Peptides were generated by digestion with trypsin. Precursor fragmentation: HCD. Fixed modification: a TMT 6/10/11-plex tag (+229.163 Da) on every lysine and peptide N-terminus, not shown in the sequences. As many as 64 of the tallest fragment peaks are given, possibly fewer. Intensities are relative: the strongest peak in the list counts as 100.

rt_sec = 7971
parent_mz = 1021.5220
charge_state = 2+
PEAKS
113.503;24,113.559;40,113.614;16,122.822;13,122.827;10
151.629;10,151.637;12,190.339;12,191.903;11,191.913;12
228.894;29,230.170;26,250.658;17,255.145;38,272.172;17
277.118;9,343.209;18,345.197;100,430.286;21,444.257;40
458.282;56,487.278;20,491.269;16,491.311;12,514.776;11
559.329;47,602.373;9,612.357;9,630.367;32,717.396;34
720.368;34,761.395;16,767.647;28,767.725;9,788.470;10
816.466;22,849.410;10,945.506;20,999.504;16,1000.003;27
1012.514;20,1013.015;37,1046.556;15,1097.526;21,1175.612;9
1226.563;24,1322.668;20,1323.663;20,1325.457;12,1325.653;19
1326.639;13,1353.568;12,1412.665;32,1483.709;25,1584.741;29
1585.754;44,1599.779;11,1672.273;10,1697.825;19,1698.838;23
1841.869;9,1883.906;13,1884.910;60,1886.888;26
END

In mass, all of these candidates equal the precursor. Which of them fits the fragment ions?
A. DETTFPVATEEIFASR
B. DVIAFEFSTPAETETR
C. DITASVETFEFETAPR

C, sequence DITASVETFEFETAPR.

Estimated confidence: 99%
Fragment matches: 272.172 y2 +PR, 343.209 y3 +A, 444.257 y4 +T, 720.368 y6 +FE, 849.410 y7 +E, 1097.526 y9 +TF, 1226.563 y10 +E, 1412.665 y12 +SV, 1483.709 y13 +A, 1584.741 y14 +T, 1697.825 y15 +I, 345.197 b1 +D, 458.282 b2 +I, 559.329 b3 +T, 630.367 b4 +A, 717.396 b5 +S, 816.466 b6 +V, 945.506 b7 +E, 1046.556 b8 +T, 1322.668 b10 +FE, 255.145 y2-NH3, 612.357 b4-H2O, 1175.612 b9-H2O, 430.286 a2, 602.373 a4, 788.470 a6, 1012.514 prec-H2O^2+, 277.118 int. FE, 230.170 intact tag, 1013.015 prec-H2O^2+ isotope, 1323.663 b10 isotope, 1585.754 y14 isotope, 1698.838 y15 isotope